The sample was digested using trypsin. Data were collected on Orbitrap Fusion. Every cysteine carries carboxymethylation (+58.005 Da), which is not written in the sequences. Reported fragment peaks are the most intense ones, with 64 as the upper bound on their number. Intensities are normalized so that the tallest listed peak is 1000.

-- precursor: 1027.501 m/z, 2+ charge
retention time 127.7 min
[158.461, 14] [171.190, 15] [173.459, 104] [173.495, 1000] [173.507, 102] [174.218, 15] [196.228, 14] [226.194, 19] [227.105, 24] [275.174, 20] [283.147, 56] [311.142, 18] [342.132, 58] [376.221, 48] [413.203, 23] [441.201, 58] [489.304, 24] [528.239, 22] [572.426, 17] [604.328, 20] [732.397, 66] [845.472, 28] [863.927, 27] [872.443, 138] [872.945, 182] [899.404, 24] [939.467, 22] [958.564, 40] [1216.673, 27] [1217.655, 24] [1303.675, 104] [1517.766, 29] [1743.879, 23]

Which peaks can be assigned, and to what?
| m/z | ion |
|---|---|
| 872.95 | y15++ M+1 |
| 872.44 | y15++ |
| 1303.68 | y11 |
| 732.40 | y6 |
| 441.20 | internal PEDV |
| 342.13 | internal PED |
| 283.15 | a2 |
| 376.22 | y3 |
| 958.56 | y8 |
| 1517.77 | y13 |
| 845.47 | y7 |
| 863.93 | y15-NH3++ |
| 1216.67 | y10 |
| 489.30 | y4 |
| 1743.88 | y15 |
| 275.17 | y2 |
| 604.33 | y5 |
| 311.14 | b2 |

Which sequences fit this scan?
{"FYPEDVSEELIQDITQK": 0.99}